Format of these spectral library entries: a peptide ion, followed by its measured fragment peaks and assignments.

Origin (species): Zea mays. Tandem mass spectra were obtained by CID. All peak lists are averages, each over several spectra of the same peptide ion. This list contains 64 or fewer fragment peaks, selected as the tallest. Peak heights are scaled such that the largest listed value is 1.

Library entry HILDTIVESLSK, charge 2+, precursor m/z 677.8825
* 223.151 : 0.29 a(2)
* 234.139 : 0.10 y(2)
* 251.146 : 0.30 b(2)
* 346.219 : 0.18 b(3)-H2O
* 365.229 : 0.07
* 434.253 : 0.13 y(4)
* 479.253 : 0.14 b(4)
* 563.295 : 0.24 y(5)
* 580.298 : 0.12 b(5)
* 662.360 : 0.17 y(6)
* 668.864 : 0.19 precursor-H2O++
* 693.381 : 0.26 b(6)
* 775.444 : 0.13 y(7)
* 792.452 : 0.14 b(7)
* 793.444 : 0.11 b(7) isotope
* 876.491 : 0.17 y(8)
* 921.494 : 0.19 b(8)
* 990.517 : 0.08 b(9)-H2O
* 991.515 : 0.31 y(9)
* 1008.525 : 0.10 b(9)
* 1028.541 : 0.07
* 1104.600 : 1.00 y(10)
* 1217.685 : 0.19 y(11)
Assignment confidence: 0.99

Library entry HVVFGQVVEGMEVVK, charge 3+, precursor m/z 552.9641
* 237.131 : 0.08 b(2)
* 246.178 : 0.05 y(2)
* 318.184 : 0.07 b(3)-H2O
* 336.196 : 0.15 b(3)
* 345.243 : 0.09 y(3)
* 379.202 : 0.19
* 389.176 : 0.04
* 403.210 : 0.11
* 429.140 : 0.09
* 447.147 : 0.11 int. EGME
* 447.704 : 0.11
* 474.285 : 0.10 y(4)
* 483.263 : 0.20 b(4)
* 492.284 : 0.34
* 518.220 : 0.07
* 528.205 : 0.07
* 532.314 : 0.18
* 540.284 : 0.26 b(5)
* 547.216 : 0.05
* 557.310 : 0.30
* 563.354 : 0.10
* 569.275 : 0.15
* 591.351 : 0.17
* 605.323 : 0.07 y(5)
* 605.367 : 0.17
* 617.285 : 0.05
* 640.345 : 0.15 a(6)
* 650.326 : 0.06 b(6)-H2O
* 651.315 : 0.05 b(6)-NH3
* 662.344 : 0.50 y(6)
* 668.341 : 1.00 b(6)
* 682.323 : 0.18
* 704.433 : 0.25
* 739.413 : 0.14 a(7)
* 750.383 : 0.08 b(7)-NH3
* 762.365 : 0.16
* 763.388 : 0.07
* 767.408 : 0.53 b(7)
* 773.375 : 0.15 y(7)-H2O
* 781.407 : 0.08
* 791.384 : 0.85 y(7)
* 797.352 : 0.14
* 830.428 : 0.13
* 857.469 : 0.07
* 866.476 : 0.07 b(8)
* 890.451 : 0.51 y(8)
* 893.404 : 0.42
* 894.490 : 0.14
* 989.516 : 0.08 y(9)
Assignment confidence: 0.99